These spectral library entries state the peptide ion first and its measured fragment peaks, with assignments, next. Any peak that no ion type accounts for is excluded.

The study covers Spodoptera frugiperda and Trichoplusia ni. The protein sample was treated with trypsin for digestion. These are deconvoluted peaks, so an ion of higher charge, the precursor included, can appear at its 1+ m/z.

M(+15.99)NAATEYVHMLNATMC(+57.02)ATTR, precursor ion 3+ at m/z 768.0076
136.076 61 imm. Y
198.087 86 b2-CH4SO
262.086 334 b2
333.124 358 b3
739.326 83 y6
840.368 302 y7
911.406 89 y8
949.933 112 y16(2+)
1020.982 81 y18(2+)
1025.450 793 y9
1138.530 765 y10
1269.574 999 y11
1406.642 957 y12
ID confidence: 99%

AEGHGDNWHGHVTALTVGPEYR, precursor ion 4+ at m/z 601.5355
127.087 47 GP-CO internal
136.076 24 imm. Y
155.082 26 GP internal
158.093 24 y1-NH3
167.093 40 GH-CO internal
173.092 49 a2
175.119 125 y1
195.087 88 GH internal
227.102 27 PE internal
282.643 110 y4(2+)
284.125 30 GPE internal
311.153 71 y5(2+)
338.183 284 y2
367.174 51 a4
395.164 35 b4
466.873 30 b13(3+)
467.222 198 y3
531.214 30 b10(2+)
547.252 34 y4-NH3
564.281 251 y4
567.214 31 b6
604.277 47 y5-NH3
621.300 999 y5
720.367 364 y6
821.416 196 y7
833.377 99 b16-H2O(2+)
842.381 27 b16(2+)
1004.397 32 b9
1061.425 29 b10
1170.488 341 a11
1198.476 415 b11
1297.544 199 b12
1380.585 732 b13-H2O
1398.601 181 b13
1451.624 264 b14-H2O
1469.629 435 b14
ID confidence: 99%

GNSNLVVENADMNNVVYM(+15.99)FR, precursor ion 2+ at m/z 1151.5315
175.119 36 y1
228.134 52 NL internal
259.105 43 b3
315.166 44 SNL internal
322.188 80 y2
327.203 48 NLV internal
458.238 51 a5
469.210 159 b5-NH3
486.234 183 b5
568.278 242 b6-NH3
632.288 175 y4
667.354 159 b7-NH3
731.362 151 y5
994.509 80 y8-CH4SO
1058.504 76 y8
1125.557 265 y9-CH4SO
1189.543 75 y9
1240.575 162 y10-CH4SO
1304.577 183 y10
1311.610 142 y11-CH4SO
1375.598 79 y11
1425.656 357 y12-CH4SO
1489.658 288 y12
1554.705 770 b15-NH3
1618.706 444 y13
1653.765 999 b16-NH3
1717.760 411 y14
1752.833 349 y15-CH4SO
1816.829 124 y15
ID confidence: 99%